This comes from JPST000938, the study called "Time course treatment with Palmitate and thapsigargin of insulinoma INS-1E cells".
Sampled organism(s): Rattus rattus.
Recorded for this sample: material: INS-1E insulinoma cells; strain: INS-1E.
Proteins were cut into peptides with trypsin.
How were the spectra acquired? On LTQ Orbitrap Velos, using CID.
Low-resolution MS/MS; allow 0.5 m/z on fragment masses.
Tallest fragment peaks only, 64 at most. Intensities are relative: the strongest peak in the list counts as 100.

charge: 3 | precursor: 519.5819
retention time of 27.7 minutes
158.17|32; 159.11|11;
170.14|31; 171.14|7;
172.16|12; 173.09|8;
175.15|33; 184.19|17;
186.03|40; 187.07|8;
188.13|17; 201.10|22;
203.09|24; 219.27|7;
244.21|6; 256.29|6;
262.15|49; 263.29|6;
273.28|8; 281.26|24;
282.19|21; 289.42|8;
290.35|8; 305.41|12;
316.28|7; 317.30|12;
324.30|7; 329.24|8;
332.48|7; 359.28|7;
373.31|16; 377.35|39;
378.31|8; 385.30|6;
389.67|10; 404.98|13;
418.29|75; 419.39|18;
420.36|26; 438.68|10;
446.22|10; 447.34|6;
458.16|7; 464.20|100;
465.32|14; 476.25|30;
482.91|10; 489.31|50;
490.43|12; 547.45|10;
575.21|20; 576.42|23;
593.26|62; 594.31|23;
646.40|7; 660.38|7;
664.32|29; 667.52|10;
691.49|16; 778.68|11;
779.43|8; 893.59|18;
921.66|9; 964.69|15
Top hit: [iTRAQ8plex]-LASDSDAESDSR, probability 99%
Mods: an iTRAQ 8-plex tag on the N-terminus
Elemental formula: C54[13C]7H101N18[15N]O28
Matched intensity: 54%
Fragment matches: y4 = 464.20, b1 = 418.29, y5 = 593.26, b2 = 489.31, y2 = 262.15, y3 = 377.35, y1 = 175.15, y6 = 664.32, y5 M+1 = 594.31, b3 = 576.42, y5-H2O = 575.21, b1 M+1 = 419.39, b6 = 893.59, b4 = 691.49, y4 M+1 = 465.32, b2 M+1 = 490.43, b7²⁺ = 482.91, y4-H2O = 446.22, b8²⁺ = 547.45, y7 = 779.43, y3 M+1 = 378.31, y3-H2O = 359.28, y2-H2O = 244.21